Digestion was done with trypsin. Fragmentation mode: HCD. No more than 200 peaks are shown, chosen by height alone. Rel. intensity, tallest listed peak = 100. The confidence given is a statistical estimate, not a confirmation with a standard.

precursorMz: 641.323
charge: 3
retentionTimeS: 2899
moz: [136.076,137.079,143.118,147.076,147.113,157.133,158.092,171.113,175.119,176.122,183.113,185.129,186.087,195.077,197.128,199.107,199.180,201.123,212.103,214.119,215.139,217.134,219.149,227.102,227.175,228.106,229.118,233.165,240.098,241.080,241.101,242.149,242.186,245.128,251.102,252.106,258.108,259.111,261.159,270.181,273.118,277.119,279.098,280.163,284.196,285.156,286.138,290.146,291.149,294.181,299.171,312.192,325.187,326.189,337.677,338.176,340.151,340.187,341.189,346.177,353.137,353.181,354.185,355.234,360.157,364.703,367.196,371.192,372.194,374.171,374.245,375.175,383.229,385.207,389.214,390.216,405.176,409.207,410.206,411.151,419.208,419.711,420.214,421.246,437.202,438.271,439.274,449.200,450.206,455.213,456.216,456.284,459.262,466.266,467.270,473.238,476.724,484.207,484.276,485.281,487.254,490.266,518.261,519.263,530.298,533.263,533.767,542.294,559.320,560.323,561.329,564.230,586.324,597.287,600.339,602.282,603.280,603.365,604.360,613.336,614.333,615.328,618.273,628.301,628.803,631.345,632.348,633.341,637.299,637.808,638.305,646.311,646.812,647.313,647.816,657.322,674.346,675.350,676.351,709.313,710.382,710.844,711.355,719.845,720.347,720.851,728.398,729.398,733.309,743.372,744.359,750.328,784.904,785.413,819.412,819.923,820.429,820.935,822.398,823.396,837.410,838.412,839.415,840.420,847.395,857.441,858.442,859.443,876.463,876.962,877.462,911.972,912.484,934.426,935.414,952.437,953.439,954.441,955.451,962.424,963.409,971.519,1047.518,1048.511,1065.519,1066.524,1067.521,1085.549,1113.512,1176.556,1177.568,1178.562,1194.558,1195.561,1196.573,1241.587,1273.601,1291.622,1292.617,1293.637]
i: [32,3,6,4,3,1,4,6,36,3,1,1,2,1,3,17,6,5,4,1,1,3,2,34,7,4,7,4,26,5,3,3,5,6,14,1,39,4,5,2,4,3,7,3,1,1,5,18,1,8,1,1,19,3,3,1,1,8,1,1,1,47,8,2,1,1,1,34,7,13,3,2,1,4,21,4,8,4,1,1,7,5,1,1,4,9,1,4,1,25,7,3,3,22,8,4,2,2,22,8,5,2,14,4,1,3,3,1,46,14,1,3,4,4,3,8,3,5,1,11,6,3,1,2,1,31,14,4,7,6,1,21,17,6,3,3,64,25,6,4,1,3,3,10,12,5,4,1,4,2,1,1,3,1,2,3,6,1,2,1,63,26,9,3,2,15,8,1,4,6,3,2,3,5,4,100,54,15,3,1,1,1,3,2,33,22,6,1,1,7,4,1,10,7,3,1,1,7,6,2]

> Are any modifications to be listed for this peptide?
Yes. On the peptide: acetylation on K12.

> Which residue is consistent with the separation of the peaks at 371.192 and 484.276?
They sit 113.084 apart, and that matches leucine or isoleucine (L/I) (residue mass 113.084).

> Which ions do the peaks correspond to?
136.076  imm Y
137.079  imm Y M+1
143.118  imm K(ac)
158.092  y1-NH3+
175.119  y1+
176.122  y1+ M+1
199.107  int(PE-CO)
199.180  int(II-CO)
201.123  int(ID-CO)
217.134  int(FP-CO)
227.102  int(PE)
227.175  int(II)
228.106  int(PE) M+1
229.118  int(ID)
233.165  int(IF-CO)
240.098  b2-H2O+
241.080  b2-NH3+
241.101  b2-H2O+ M+1
242.149  int(QI)
242.186  int(K[Acetyl]V-CO)
245.128  int(FP)
251.102  int(DY-CO)
252.106  int(DY-CO) M+1
258.108  b2+
259.111  b2+ M+1
261.159  int(IF)
270.181  int(K[Acetyl]V)
273.118  y2-NH3+
279.098  int(DY)
280.163  y4++
286.138  int(DK[Acetyl])
290.146  y2+
291.149  y2+ M+1
337.677  y5++
338.176  y5++ M+1
340.187  int(PEI)
341.189  int(PEI) M+1
353.181  b3-H2O+
354.185  b3-H2O+ M+1
355.234  int(QII)
371.192  b3+
372.194  b3+ M+1
374.171  int(FPE)
374.245  int(IIF)
375.175  int(FPE) M+1
385.207  int(DK[Acetyl]V)
389.214  y3+
390.216  y3+ M+1
419.208  y6++
419.711  y6++ M+1
420.214  y6++ M+2
449.200  int(YDK[Acetyl])
450.206  int(YDK[Acetyl]) M+1
455.213  int(PEID)
456.216  int(PEID) M+1
456.284  a4+
466.266  b4-H2O+
467.270  b4-H2O+ M+1
476.724  y7++
484.276  b4+
485.281  b4+ M+1
487.254  int(IFPE)
533.263  y8++
533.767  y8++ M+1
542.294  y4-NH3+
559.320  y4+
560.323  y4+ M+1
561.329  y4+ M+2
564.230  int(DYDK[Acetyl])
613.336  b5-H2O+
618.273  int(PEIDY)
631.345  b5+
632.348  b5+ M+1
637.299  y10-H2O++
646.311  y10++
646.812  y10++ M+1
647.313  y10++ M+2
647.816  y10++ M+3
657.322  y5-NH3+
674.346  y5+
675.350  y5+ M+1
676.351  y5+ M+2
710.382  b6-H2O+
710.844  y11-H2O++
719.845  y11++
720.347  y11++ M+1
720.851  y11++ M+2
728.398  b6+
729.398  b6+ M+1
837.410  y6+
838.412  y6+ M+1
839.415  y6+ M+2
840.420  y6+ M+3
857.441  b7+
858.442  b7+ M+1
859.443  b7+ M+2
934.426  y7-H2O+
935.414  y7-NH3+
952.437  y7+
953.439  y7+ M+1
954.441  y7+ M+2
955.451  y7+ M+3
1047.518  y8-H2O+
1065.519  y8+
1066.524  y8+ M+1
1067.521  y8+ M+2
1085.549  b9+
1176.556  y9-H2O+
1177.568  y9-H2O+ M+1
1178.562  y9-H2O+ M+2
1194.558  y9+
1195.561  y9+ M+1
1196.573  y9+ M+2
1273.601  y10-H2O+
1291.622  y10+
1292.617  y10+ M+1

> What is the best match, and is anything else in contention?
EQIIFPEIDYDK[Acetyl]VDR [fairly confident]